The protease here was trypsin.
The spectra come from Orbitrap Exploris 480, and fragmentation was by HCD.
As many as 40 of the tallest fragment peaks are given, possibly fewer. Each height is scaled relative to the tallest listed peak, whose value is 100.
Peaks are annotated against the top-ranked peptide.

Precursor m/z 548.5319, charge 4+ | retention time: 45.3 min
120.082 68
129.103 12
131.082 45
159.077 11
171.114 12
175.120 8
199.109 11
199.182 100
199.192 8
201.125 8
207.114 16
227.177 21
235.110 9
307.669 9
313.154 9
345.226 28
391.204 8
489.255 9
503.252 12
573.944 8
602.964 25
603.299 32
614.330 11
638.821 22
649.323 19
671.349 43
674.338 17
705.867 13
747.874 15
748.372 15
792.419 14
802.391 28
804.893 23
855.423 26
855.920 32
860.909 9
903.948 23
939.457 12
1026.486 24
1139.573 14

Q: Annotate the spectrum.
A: 175.120 [y_1 +R], 345.226 [y_3 +GI], 614.330 [y_6 +PGD], 307.669 [y_6++], 671.349 [y_7 +G], 802.391 [y_8 +M], 939.457 [y_9 +H], 1026.486 [y_10 +S], 1139.573 [y_11 +L], 638.821 [y_12++ +H], 674.338 [y_13++ +A], 747.874 [y_14++ +F], 804.893 [y_15++ +N], 855.423 [y_16++ +T], 903.948 [y_17++ +P], 602.964 [y_17+++], 227.177 [b_2 +LI], 199.182 [a_2], 131.082 [internal SA-CO], 159.077 [internal SA], 171.114 [internal GI], 199.109 [internal PT], 201.125 [internal IS], 313.154 [internal PTN], 120.082 [F immonium], 603.299 [y_17+++ isotope], 748.372 [y_14++ isotope], 855.920 [y_16++ isotope]

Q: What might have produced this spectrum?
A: LISAPTNFAHLSHMGPGDGIR
ID confidence: very high

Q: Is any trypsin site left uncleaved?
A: The peptide contains none.

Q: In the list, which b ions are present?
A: b2.

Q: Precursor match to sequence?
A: A theoretical m/z of 548.5324 puts the error at -0.9 ppm.